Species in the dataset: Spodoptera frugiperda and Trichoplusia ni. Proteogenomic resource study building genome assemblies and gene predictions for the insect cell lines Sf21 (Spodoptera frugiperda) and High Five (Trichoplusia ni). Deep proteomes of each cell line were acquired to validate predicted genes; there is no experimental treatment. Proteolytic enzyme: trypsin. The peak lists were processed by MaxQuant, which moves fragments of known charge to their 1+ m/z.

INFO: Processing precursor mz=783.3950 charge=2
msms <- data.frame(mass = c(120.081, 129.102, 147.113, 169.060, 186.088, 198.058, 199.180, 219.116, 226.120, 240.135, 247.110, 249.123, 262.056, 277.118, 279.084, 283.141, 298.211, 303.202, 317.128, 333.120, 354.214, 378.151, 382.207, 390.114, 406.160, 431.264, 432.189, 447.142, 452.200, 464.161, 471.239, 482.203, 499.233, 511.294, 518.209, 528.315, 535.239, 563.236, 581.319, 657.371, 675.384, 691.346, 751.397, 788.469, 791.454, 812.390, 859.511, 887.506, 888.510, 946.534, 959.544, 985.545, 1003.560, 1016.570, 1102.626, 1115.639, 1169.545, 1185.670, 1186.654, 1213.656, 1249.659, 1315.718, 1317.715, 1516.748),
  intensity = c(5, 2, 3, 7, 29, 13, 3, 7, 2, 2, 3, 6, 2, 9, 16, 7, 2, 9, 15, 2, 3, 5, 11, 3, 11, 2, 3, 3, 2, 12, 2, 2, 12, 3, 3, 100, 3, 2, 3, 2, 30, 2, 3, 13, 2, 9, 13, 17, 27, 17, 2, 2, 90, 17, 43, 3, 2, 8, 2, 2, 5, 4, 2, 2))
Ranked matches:
- GQMM(ox)VGSALFPQGVK - 0.99
PTMs: oxidation on M4; Matched intensity: 74%; Bonds covered: 12 of 14; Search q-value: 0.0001; Protein: Xaa-Pro aminopeptidase ApepP isoform X1 (LOC113508972, A0A7E5X445); Protein positions: 501-515; Protein's organism: Trichoplusia ni; Precursor neutral mass: 1564.775 Da
Explained peaks: 528.315 is y5, 1003.560 is y10, 1102.626 is y11, 675.384 is y6, 186.088 is b2, 946.534 is y9, 279.084 is int(MM(ox)), 317.128 is b3, 859.511 is y8, 788.469 is y7, 464.161 is b4, 499.233 is b5-CH4SO, 382.207 is int(PQGV), 303.202 is y3, 1185.670 is y12-CH4SO, 219.116 is int(M(ox)V-CO), 169.060 is b2-NH3, 283.141 is int(PQG), 1249.659 is y12, 120.081 is immonium F, 378.151 is int(MM(ox)V), 247.110 is int(M(ox)V), 147.113 is y1, 751.397 is prec-CH4SO^2, 511.294 is y5-NH3, 535.239 is a5, 447.142 is b4-NH3, 985.545 is y10-H2O, 563.236 is b5, 226.120 is int(PQ), 129.102 is y1-H2O, 431.264 is y4